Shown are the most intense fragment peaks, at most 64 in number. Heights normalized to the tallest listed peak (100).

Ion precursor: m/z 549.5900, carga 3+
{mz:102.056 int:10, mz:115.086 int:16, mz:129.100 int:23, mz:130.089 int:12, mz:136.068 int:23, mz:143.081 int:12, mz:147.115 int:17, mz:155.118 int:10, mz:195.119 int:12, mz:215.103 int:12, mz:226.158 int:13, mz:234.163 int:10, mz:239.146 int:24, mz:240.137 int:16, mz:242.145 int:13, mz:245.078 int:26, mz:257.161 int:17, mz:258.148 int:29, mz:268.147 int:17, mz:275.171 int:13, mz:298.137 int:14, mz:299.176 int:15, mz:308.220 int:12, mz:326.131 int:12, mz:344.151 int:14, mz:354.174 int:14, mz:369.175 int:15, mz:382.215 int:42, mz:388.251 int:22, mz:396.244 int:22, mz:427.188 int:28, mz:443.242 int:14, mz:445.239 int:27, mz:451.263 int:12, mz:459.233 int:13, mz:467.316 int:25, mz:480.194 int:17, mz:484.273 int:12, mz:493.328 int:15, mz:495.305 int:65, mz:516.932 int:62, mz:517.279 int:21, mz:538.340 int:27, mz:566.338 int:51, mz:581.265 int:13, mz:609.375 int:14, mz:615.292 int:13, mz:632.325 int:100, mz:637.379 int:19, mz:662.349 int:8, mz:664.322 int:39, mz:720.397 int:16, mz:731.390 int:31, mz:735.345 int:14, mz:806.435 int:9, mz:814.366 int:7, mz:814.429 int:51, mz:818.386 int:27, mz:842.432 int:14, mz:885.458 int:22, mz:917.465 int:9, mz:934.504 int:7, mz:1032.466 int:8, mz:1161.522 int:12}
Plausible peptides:
1. AART[Phospho]IAAT[Phospho]VDEIQK (prob. 0.99)
Precursor mass error: +0.2 ppm | Explained intensity: 59% | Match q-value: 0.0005
Fragment assignments: imm. E 102.056 | a2 115.086 | b2 143.081 | y1 147.115 | internal-VD 215.103 | internal-DE 245.078 | y2-H2O 257.161 | y2-NH3 258.148 | y2 275.171 | b4-H3PO4 382.215 | y3 388.251 | y8-H3PO4(2+) 443.242 | b9-H3PO4(2+) 459.233 | b4 480.194 | b5-H3PO4 495.305 | p-H3PO4(3+) 516.932 | b6-H3PO4 566.338 | b11-H3PO4(2+) 581.265 | y5-NH3 615.292 | y5 632.325 | b7-H3PO4 637.379 | b6 664.322 | y6 731.390 | b7 735.345 | y7-H3PO4 814.429 | b8-H3PO4 818.386 | y8-H3PO4 885.458 | b9-H3PO4 917.465 | b11-H3PO4 1161.522

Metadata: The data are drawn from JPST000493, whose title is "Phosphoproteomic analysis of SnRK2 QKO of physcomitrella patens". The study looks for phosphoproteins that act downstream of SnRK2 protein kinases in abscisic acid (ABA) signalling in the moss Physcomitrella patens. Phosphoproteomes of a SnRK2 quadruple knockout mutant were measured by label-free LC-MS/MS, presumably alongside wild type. Conditions of this sample: organism: Physcomitrella patens. The proteins were cleaved with trypsin. The instrument in this experiment was TripleTOF 5600.